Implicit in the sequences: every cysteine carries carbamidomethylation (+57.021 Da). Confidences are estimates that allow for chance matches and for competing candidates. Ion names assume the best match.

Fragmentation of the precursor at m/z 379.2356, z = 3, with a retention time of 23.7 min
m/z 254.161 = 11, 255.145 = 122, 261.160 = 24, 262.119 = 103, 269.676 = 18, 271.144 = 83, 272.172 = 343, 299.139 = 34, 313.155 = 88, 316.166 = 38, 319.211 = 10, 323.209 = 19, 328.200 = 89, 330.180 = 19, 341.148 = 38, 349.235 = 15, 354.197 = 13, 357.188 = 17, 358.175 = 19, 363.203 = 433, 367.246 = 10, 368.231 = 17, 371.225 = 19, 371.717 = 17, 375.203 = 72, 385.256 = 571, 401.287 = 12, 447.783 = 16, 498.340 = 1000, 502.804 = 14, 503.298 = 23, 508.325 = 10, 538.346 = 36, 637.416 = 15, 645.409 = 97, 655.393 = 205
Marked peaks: y4 2+ = 269.676 | y5 2+ = 319.211 | y3 = 401.287 | y8 2+ = 447.783 | y9-H2O 2+ = 502.804 | y9-NH3 2+ = 503.298 | y4 = 538.346 | y5 = 637.416
Sequence: LQGSLVHLLR
Confidence in the match: 0.90
Chemical formula: C51H90N16O13; Calculated monoisotopic mass: 1134.6873 Da; Backbone bonds with an ion: 4 of 9; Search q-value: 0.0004; Neutral mass: 1134.685 Da; Residues the ladder does not order: L1-Q2, G3-L5, L8-R10

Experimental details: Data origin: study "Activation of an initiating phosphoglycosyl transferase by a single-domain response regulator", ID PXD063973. The sample material stems from Myxococcus xanthus DK 1622. Recorded for this sample: strain: DK1622 background; material: cells. Proteins were cut into peptides with trypsin. Spectra from Orbitrap Exploris 480, fragmentation method HCD.